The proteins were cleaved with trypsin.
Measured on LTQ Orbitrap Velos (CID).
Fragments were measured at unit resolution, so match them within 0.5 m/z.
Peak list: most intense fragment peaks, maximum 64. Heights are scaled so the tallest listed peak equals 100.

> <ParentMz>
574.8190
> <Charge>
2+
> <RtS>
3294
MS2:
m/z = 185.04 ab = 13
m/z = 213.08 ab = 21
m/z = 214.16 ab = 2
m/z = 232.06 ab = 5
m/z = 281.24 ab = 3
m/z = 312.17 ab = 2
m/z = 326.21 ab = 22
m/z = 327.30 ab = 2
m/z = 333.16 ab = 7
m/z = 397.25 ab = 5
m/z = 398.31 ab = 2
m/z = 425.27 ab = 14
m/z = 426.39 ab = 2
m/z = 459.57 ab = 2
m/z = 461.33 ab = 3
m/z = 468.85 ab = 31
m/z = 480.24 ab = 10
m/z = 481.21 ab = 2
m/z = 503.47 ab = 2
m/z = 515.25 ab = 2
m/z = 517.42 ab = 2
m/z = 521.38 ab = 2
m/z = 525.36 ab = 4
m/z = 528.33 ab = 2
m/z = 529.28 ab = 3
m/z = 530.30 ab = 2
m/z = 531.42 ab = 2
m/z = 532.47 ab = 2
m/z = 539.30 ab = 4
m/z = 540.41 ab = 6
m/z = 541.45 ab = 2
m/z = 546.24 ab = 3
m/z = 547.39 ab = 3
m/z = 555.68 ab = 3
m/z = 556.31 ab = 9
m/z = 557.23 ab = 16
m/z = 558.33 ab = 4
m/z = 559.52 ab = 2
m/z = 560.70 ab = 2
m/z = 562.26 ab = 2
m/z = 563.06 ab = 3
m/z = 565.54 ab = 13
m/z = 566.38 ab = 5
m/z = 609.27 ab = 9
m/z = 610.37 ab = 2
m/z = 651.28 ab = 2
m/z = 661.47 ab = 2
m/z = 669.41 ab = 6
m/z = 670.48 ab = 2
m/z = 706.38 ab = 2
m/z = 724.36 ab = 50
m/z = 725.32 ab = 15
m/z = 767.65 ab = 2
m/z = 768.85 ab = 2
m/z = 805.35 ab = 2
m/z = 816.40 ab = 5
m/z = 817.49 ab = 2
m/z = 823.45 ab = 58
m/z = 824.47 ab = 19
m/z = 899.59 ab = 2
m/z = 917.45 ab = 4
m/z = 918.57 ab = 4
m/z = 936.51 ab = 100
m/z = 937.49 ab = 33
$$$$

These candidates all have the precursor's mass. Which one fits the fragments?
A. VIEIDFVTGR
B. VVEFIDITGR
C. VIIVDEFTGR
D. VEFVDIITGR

C, peptide VIIVDEFTGR. The b and y ions that match come to 8 for A, 6 for B, 16 for C and 6 for D.

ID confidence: 0.99
Peaks accounted for:
m/z 232.06: y2 +GR
m/z 333.16: y3 +T
m/z 480.24: y4 +F
m/z 609.27: y5 +E
m/z 724.36: y6 +D
m/z 823.45: y7 +V
m/z 936.51: y8 +I
m/z 468.85: y8 2+
m/z 525.36: y9 2+ +I
m/z 213.08: b2 +VI
m/z 326.21: b3 +I
m/z 425.27: b4 +V
m/z 540.41: b5 +D
m/z 669.41: b6 +E
m/z 816.40: b7 +F
m/z 917.45: b8 +T
m/z 651.28: b6-H2O
m/z 185.04: a2
m/z 397.25: a4
m/z 565.54: p-H2O 2+
m/z 426.39: b4 iso1
m/z 481.21: y4 iso1
m/z 541.45: b5 iso1
m/z 610.37: y5 iso1
m/z 670.48: b6 iso1
m/z 725.32: y6 iso1
m/z 817.49: b7 iso1
m/z 824.47: y7 iso1
m/z 937.49: y8 iso1